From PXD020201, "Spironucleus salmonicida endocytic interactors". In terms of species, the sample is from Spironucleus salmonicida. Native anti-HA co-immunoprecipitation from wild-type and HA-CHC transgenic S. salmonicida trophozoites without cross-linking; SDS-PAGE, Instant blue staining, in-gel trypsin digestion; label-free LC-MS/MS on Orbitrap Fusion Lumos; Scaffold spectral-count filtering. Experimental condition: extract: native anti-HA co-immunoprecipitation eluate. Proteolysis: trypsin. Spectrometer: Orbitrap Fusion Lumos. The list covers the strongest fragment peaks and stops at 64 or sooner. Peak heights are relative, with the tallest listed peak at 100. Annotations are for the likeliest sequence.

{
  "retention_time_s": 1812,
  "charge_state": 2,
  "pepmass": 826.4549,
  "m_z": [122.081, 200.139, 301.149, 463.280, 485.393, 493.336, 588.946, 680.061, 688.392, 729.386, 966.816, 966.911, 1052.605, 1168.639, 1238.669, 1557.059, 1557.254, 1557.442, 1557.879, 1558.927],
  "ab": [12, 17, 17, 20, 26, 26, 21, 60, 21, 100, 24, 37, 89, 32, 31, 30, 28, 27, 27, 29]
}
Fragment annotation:
ion	m/z
y7	729.386
y10	1052.605
y12	1238.669
b3	301.149
Ranking:
* SVNIADPLLPSNNIGK - fairly high, 90%
Formula: C72H122N20O24; Theoretical neutral mass: 1650.8941 Da; Error: +0.7 ppm; Share of listed intensity explained: 35%; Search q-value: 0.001; Taxon: Spironucleus salmonicida